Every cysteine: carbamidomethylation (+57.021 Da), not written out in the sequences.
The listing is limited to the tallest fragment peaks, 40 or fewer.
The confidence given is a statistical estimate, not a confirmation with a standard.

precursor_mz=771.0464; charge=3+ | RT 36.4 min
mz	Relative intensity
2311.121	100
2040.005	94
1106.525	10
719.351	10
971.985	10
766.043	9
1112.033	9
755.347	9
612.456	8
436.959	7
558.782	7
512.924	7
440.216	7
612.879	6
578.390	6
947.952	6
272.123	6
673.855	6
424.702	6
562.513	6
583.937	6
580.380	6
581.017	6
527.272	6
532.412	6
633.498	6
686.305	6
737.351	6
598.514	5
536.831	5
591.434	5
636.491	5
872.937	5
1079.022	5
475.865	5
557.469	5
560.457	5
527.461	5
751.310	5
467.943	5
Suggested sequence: VGDPAQEGDHIGPLSSSIQFEK
Posterior probability: 60%
Other possibilities: something else, probability 40%
Neutral mass: 2310.117 Da
Labelled peaks:
precursor	2311.121
y19	2040.005
y21^2+	1106.525
y18^2+	971.985
b5	440.216
b3	272.123
b15^2+	737.351

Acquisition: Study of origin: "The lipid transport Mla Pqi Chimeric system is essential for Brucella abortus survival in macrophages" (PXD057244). Source species: Brucella abortus. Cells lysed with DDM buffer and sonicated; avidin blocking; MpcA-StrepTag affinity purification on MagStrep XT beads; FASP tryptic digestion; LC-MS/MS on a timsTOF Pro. Conditions of this sample: material: cell lysate; extract: Strep-tag affinity pull-down of MpcA (MagStrep XT beads). Protease for the digest: trypsin. Tandem mass spectra were obtained on timsTOF Pro.